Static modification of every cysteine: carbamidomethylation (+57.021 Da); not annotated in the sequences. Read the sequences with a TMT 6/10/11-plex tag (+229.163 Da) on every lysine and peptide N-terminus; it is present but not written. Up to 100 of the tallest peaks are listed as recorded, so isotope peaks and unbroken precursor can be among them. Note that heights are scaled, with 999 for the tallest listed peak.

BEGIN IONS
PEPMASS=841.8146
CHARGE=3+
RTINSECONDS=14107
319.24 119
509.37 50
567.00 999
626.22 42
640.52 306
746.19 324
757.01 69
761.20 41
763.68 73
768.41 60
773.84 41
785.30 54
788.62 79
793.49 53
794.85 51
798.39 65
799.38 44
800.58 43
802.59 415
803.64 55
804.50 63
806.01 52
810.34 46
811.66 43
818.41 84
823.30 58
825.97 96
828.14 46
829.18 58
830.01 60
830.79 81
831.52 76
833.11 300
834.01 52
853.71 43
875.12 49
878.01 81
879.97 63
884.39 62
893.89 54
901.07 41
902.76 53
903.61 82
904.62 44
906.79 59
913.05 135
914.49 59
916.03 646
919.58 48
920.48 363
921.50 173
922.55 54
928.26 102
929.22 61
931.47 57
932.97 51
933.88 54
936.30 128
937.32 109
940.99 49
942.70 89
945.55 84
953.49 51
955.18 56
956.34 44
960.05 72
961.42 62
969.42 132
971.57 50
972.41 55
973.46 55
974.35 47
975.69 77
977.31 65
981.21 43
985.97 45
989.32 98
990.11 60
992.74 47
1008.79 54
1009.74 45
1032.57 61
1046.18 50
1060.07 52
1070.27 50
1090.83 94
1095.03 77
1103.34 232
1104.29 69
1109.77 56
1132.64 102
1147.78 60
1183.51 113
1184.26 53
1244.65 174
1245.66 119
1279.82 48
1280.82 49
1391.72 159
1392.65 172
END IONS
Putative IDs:
  FKLGLDFPNLPYLIDGSR (near certain)
Modifications: only the fixed ones
Neutral mass: 2522.422 Da
Order taken from the database: F1-D6, P8-N9, P11-L13, I14-D15, G16-R18
Annotated peaks: y3 (319.24), b6++ (567.00), b7++ (640.52), b9++ (746.19), b10++ (802.59), y8 (920.48), y8 isotope (921.50), b13++ (989.32), b15++ (1103.34), b6 (1132.64), y11 (1244.65), y11 isotope (1245.66), b7 (1279.82), b7 isotope (1280.82), y12 (1391.72), y12 isotope (1392.65)

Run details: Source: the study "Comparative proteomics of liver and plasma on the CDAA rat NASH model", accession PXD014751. Organism(s): Rattus norvegicus. Proteins were proteolysed with trypsin. MS instrument: Orbitrap Fusion Lumos | fragmentation: CID. Fragments were measured at unit resolution, so match them within 0.5 m/z.